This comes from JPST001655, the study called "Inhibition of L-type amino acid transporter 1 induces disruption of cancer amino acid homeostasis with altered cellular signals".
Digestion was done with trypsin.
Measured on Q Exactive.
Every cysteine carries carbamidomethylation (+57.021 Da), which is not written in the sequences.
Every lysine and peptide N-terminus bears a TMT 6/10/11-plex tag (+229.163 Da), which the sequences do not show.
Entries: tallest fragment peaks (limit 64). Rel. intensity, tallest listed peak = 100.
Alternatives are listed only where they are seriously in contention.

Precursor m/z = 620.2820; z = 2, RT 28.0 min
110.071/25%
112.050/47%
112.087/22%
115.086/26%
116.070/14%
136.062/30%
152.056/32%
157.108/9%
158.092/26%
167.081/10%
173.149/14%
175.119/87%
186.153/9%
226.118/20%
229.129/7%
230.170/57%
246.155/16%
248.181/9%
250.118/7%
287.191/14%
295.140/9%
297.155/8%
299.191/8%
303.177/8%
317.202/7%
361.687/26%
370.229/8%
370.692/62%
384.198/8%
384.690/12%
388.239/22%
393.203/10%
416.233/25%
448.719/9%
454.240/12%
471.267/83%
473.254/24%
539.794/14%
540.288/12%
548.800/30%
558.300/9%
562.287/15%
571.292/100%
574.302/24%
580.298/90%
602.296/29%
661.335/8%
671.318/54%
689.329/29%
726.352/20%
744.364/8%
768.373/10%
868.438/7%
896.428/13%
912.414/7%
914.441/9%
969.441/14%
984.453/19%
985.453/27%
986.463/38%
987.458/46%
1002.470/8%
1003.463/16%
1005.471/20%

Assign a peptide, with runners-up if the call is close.
GEGES(+79.97)PQAR
Estimated probability: 99%

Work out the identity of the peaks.
571.29 parent-H3PO4++, 175.12 y1, 471.27 y4, 230.17 intact tag, 671.32 b5-H3PO4, 602.30 b4, 158.09 y1-NH3, 416.23 b2, 473.25 b3, 574.30 a4, 388.24 a2, 112.09 R-NH3 immonium, 726.35 y7-H3PO4, 246.16 y2, 287.19 b1, 896.43 b7-H3PO4, 454.24 y4-NH3, 540.29 y5-H3PO4, 768.37 b6-H3PO4, 157.11 y1-H2O, 297.16 int PQA, 229.13 y2-NH3

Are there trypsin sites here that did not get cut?
None present.

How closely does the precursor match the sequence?
The error is -0.1 ppm, given a calculated m/z of 620.2820.

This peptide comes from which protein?
Vinculin (VCL, P18206), residues 562 to 570.

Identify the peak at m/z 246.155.
At m/z 246.155 the ion is y2, which denotes the last 2 residues (AR), charge 1+.